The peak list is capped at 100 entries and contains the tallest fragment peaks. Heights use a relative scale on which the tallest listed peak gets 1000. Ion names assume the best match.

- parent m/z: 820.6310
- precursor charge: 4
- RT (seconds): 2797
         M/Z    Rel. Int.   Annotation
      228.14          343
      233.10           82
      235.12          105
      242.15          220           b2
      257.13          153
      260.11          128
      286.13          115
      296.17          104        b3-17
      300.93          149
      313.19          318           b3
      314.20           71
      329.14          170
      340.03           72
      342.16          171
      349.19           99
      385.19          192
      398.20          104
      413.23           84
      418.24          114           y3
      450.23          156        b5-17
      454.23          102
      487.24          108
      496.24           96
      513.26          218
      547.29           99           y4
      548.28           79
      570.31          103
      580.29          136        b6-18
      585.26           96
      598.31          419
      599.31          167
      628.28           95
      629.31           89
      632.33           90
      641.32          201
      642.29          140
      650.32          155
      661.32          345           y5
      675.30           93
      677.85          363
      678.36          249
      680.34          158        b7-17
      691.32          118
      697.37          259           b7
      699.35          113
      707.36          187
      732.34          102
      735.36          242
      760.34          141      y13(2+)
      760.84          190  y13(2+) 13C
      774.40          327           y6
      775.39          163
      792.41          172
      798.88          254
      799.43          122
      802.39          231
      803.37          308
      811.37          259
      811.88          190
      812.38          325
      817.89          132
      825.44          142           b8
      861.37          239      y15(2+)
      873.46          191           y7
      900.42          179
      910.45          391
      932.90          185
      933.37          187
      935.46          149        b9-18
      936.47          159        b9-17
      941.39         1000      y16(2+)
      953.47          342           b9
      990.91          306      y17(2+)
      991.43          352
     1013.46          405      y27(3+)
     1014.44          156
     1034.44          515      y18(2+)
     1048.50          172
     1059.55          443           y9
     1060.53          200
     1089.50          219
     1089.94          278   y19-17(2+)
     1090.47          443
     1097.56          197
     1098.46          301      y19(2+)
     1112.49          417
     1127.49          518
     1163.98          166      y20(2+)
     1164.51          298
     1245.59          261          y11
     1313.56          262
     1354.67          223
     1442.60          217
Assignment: QLAPGMVQQMQSVC[Carbamidomethyl]SDC[Carbamidomethyl]NGEGEVINEKDR
Conf.: 99%
Modifications: carbamidomethylation on C14 and carbamidomethylation on C17
Formula: C130H215N41O50S4
Intensity explained: 38%
Bond coverage: 18 of 28
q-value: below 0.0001
Source protein: DnaJ homolog subfamily A member 2 (DNAJA2, O60884)
Protein positions: 173-201
Taxon: Homo sapiens
Neutral mass: 3278.495 Da

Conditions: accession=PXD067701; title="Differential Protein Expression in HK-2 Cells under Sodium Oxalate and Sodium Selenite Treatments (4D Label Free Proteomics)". This one is from Homo sapiens. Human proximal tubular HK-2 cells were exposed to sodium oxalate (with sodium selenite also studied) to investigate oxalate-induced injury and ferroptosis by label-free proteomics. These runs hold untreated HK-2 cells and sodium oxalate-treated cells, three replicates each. Sample details: strain: HK-2; material: cells. Digest: trypsin. Acquisition: HCD on Q Exactive.